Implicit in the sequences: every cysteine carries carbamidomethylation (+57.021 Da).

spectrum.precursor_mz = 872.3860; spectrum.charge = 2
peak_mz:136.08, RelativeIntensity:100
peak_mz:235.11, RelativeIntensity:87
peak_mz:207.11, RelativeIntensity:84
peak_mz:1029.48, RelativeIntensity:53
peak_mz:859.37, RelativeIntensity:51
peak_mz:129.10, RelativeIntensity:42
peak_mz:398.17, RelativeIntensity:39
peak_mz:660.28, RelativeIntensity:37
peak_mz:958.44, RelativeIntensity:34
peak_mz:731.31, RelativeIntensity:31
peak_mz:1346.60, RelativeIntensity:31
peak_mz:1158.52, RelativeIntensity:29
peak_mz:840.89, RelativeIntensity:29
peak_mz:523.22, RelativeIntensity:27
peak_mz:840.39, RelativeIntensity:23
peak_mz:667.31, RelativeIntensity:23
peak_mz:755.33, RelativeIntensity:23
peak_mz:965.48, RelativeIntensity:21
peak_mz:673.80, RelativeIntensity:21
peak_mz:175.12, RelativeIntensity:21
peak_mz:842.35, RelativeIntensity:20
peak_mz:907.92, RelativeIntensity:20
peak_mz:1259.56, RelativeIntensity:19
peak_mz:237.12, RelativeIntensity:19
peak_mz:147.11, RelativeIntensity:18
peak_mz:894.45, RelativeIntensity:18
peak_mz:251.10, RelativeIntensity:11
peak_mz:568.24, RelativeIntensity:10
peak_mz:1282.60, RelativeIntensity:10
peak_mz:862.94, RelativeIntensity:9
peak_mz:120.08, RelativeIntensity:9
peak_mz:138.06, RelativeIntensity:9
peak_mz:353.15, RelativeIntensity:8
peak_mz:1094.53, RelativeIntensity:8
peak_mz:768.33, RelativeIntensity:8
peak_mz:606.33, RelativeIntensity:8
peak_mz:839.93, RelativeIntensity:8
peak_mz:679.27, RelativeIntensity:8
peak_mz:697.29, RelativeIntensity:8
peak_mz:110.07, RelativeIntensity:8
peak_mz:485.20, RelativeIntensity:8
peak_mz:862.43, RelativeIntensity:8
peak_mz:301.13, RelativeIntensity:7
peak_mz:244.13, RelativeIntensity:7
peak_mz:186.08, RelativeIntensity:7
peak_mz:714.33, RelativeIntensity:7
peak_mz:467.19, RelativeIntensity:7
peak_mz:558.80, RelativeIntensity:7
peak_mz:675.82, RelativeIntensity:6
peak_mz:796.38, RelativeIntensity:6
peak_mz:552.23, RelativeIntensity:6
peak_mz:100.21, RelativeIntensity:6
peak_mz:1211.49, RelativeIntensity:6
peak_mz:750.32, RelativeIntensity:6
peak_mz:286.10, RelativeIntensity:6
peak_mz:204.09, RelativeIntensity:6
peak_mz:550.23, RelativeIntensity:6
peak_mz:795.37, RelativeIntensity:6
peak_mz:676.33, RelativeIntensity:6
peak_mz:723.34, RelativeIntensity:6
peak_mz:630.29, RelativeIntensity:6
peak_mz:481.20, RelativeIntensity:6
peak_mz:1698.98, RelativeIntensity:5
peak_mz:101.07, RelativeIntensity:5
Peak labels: y1 +K at 147.11; y4 +M[Oxidation]ND at 523.22; y5 +H at 660.28; y6 +A at 731.31; y7 +Q at 859.37; y8 +V at 958.44; y9 +A at 1029.48; y10 +E at 1158.52; y11 +T at 1259.56; y11^2 at 630.29; y12 +S at 1346.60; y12^2 at 673.80; y13^2 +Y at 755.33; b2 +SF at 235.11; b3 +Y at 398.17; b4 +S at 485.20; y1-H2O at 129.10; y2-H2O at 244.13; y6-CH4SO at 667.31; y7-CH4SO at 795.37; y7-NH3 at 842.35; y8-CH4SO at 894.45; y9-CH4SO at 965.48; y10-CH4SO at 1094.53; y12-CH4SO at 1282.60; b4-H2O at 467.19; b5-H2O at 568.24; b6-H2O at 697.29; b7-H2O at 768.33; a2 at 207.11; precursor-CH4SO^2 at 840.39; int YS at 251.10; int YSTE at 481.20; imm. Q at 101.07; imm. H at 110.07; imm. F at 120.08; imm. Y at 136.08; precursor-CH4SO^2 iso1 at 840.89
Assignment: SFYSTEAVQAHM[Oxidation]NDK (confidence 0.99)
Mods: oxidation on M12 | Molecular formula: C74H110N20O27S | Calculated monoisotopic mass: 1742.7570 Da | Intensity explained: 82% | From protein: Cytoplasmic 60S subunit biogenesis factor ZNF622 (ZNF622, Q969S3) | Protein positions: 314-328 | Residues whose order the peaks leave open: S1-F2, M12-D14

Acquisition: Sample source (organism): Homo sapiens. Sample conditions: material: bladder tissue; method: LC-MS/MS, Q Exactive HF. Enzymatic digestion was performed using trypsin. Which fragmentation method? HCD.